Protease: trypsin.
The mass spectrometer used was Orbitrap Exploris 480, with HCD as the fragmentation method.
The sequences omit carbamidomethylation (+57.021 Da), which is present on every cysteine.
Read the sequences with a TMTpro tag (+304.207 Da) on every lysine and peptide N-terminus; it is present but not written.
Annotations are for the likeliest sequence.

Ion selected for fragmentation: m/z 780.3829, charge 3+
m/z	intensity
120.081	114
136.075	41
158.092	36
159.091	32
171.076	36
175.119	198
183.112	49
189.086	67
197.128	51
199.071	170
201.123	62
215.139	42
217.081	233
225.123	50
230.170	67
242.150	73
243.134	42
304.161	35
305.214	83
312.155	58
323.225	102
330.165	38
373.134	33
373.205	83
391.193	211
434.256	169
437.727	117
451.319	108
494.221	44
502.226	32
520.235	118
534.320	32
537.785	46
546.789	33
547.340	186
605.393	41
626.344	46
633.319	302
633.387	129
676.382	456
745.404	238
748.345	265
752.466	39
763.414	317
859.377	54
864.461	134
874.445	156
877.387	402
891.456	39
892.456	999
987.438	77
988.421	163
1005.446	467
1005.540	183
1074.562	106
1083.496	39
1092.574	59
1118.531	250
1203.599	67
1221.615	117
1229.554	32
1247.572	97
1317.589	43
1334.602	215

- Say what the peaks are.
  - y1-17, 158.092
- y1, 175.119
- int(IS-18), 183.112
- int(ES-28), 189.086
- int(ES-18), 199.071
- int(IS), 201.123
- int(LE-28), 215.139
- int(ES), 217.081
- int(LE-18), 225.123
- int(LQ), 242.150
- int(LE), 243.134
- y2, 304.161
- whole tag, 305.214
- int(LES-18), 312.155
- int(LES), 330.165
- int(QED), 373.134
- y3, 391.193
- b1, 434.256
- y8-18^2, 494.221
- y4-18, 502.226
- y4, 520.235
- b2, 547.340
- y5, 633.319
- b3, 676.382
- b4-18, 745.404
- y6, 748.345
- b4, 763.414
- y7-18, 859.377
- a5, 864.461
- b5-18, 874.445
- y7, 877.387
- b5, 892.456
- y8-18, 987.438
- y8-17, 988.421
- y8, 1005.446
- b6, 1005.540
- b7-18, 1074.562
- b7, 1092.574
- y9, 1118.531
- b8-18, 1203.599
- b8, 1221.615
- y10-18, 1229.554
- y10, 1247.572
- y11-17, 1317.589
- y11, 1334.602

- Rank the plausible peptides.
  ELESQ(+0.98)ISELQEDLESER
Reliability: very strong